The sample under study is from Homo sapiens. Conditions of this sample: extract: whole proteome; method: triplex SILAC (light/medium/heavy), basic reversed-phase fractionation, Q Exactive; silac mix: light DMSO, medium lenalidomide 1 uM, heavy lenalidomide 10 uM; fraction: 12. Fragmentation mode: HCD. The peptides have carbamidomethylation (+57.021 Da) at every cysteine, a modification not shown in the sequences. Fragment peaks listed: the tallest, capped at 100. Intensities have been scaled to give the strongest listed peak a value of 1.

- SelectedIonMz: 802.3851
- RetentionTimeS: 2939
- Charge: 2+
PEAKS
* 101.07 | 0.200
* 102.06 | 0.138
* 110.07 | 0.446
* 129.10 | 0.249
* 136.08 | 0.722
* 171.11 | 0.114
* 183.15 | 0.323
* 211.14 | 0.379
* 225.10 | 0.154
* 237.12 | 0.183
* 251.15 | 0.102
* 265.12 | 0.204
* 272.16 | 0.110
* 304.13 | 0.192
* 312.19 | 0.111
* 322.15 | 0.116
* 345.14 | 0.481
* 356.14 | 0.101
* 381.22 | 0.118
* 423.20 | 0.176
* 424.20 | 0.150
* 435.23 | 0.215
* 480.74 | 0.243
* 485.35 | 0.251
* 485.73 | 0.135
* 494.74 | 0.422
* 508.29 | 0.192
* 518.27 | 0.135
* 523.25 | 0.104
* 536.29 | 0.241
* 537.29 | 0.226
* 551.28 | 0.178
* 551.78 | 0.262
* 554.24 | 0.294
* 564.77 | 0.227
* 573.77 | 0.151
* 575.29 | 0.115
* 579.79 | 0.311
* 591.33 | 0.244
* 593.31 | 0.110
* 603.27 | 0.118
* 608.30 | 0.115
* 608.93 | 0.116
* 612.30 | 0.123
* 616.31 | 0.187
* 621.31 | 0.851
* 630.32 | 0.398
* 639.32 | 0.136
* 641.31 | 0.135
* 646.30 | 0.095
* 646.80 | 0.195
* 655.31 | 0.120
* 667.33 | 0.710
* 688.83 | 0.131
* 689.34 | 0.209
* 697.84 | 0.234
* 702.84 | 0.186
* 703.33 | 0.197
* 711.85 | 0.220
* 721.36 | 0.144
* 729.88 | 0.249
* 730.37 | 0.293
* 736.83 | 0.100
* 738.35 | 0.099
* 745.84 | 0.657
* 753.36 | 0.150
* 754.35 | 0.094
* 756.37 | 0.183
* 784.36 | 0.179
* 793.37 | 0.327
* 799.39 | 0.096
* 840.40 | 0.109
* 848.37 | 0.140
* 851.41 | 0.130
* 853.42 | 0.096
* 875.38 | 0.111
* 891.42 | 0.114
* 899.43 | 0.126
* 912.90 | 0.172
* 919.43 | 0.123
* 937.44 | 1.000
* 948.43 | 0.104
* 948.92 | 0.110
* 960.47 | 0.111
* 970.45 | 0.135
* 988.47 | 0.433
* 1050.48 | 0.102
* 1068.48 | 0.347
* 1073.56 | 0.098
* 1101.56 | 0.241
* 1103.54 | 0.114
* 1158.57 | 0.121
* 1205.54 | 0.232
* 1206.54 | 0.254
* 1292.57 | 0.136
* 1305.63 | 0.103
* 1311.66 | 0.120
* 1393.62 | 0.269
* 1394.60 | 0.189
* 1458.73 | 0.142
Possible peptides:
  LPTSHMPSHLGTYY (near certain)
PTMs: none | Formula: C73H106N18O21S | Calculated mass: 1602.7501 Da | Explained intensity: 65% | From protein: Transcriptional regulator ERG (ERG, P11308) | Residues: 466-479 | Precursor neutral mass: 1602.756 Da
Fragment ions: y2 at 345.14, y5 at 616.31, y6 at 753.36, y7 at 840.40, y8 at 937.44, y9 at 1068.48, y10 at 1205.54, y10++ at 603.27, y11 at 1292.57, y11++ at 646.80, y12 at 1393.62, y13++ at 745.84, b2 at 211.14, b3 at 312.19, b5 at 536.29, b6 at 667.33, b8 at 851.41, b9 at 988.47, b9++ at 494.74, b10 at 1101.56, b10++ at 551.28, b11 at 1158.57, b11++ at 579.79, b12++ at 630.32, b13++ at 711.85, y8-H2O at 919.43, y9-H2O at 1050.48, y13-H2O++ at 736.83, b4-H2O at 381.22, b5-H2O at 518.27, b9-H2O at 970.45, b9-H2O++ at 485.73, b12-H2O++ at 621.31, b13-H2O++ at 702.84, a2 at 183.15, a5 at 508.29, a10 at 1073.56, parent-H2O++ at 793.37, int LG at 171.11, int SH at 225.10, int TY-CO at 237.12, int HL at 251.15, int TY at 265.12, int LGT at 272.16, int SHM at 356.14, int PTSH at 423.20, int PSHL at 435.23, int PTSHM at 554.24, int PSHLGT at 593.31, immonium H at 110.07, immonium Y at 136.08, y10 13C at 1206.54